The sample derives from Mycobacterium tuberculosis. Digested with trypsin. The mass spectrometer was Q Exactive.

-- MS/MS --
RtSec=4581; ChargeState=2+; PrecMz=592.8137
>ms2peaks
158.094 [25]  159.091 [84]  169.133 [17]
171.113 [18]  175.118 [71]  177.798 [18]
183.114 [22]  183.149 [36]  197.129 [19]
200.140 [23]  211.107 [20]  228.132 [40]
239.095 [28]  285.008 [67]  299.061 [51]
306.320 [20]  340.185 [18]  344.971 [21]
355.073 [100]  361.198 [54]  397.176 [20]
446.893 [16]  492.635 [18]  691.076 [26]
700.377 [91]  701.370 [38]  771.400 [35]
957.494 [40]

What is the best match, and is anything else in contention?
LNWAPIEWR
How sure: 99%

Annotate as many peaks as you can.
y1-NH3 158.094 | imm(W) 159.091 | y1 175.118 | a2 200.140 | b2-NH3 211.107 | b2 228.132 | int. PIE 340.185 | y2 361.198 | y5 700.377 | y6 771.400 | y7 957.494

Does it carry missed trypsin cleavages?
None present.

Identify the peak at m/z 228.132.
The peak at m/z 228.132 belongs to b2, i.e. the first 2 residues (LN), charge 1+.